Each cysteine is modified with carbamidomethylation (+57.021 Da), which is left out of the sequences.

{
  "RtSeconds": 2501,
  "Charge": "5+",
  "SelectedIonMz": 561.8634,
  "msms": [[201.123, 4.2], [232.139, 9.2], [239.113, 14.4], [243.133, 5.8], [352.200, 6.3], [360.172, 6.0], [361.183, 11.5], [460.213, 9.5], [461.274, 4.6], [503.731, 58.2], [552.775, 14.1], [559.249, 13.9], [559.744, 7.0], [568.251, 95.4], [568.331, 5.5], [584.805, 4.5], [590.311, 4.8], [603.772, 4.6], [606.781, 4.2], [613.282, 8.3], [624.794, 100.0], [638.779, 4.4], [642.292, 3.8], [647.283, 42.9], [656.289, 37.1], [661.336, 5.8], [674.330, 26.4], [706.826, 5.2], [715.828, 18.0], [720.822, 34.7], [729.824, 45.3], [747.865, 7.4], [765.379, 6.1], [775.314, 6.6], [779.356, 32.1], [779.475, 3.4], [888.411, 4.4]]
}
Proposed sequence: THIEQRPDCSSFVIESAERSDEGR
Chance of being right: 0.90
Formula: C114H181N37O44S
Calculated monoisotopic mass: 2804.2784 Da
Error: +0.8 ppm
Explained intensity: 84%
Bonds covered: 11 of 23
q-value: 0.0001
Protein: Myosin-binding protein C, fast-type (Mybpc2, Q5XKE0)
Organism: Mus musculus
Observed mass: 2804.281 Da
Fragment annotation:
- 232.139: y2
- 239.113: b2
- 243.133: int(IE)
- 352.200: b3
- 360.172: y6(2+)
- 361.183: y3
- 460.213: y8(2+)
- 503.731: y9(2+)
- 559.249: y10-18(2+)
- 559.744: y10-17(2+)
- 568.251: y10(2+)
- 603.772: b10-18(2+)
- 624.794: y11(2+)
- 647.283: b11-18(2+)
- 656.289: b11(2+)
- 674.330: y12(2+)
- 720.822: b12-18(2+)
- 729.824: b12(2+)
- 747.865: y13(2+)
- 779.356: b13(2+)

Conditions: This one is from Mus musculus. The study asks whether the muscle-specific E3 ubiquitin ligase MuRF1 is required for muscle wasting caused by pancreatic cancer. Wild-type and MuRF1 knockout mice received orthotopic KPC pancreatic tumor cells or saline (sham), and tibialis anterior muscles were collected over tumor progression. This dataset covers the ubiquitinome, measured on pooled muscle samples per group. The peptides result from digestion with trypsin. Acquired on Orbitrap Fusion Lumos with HCD.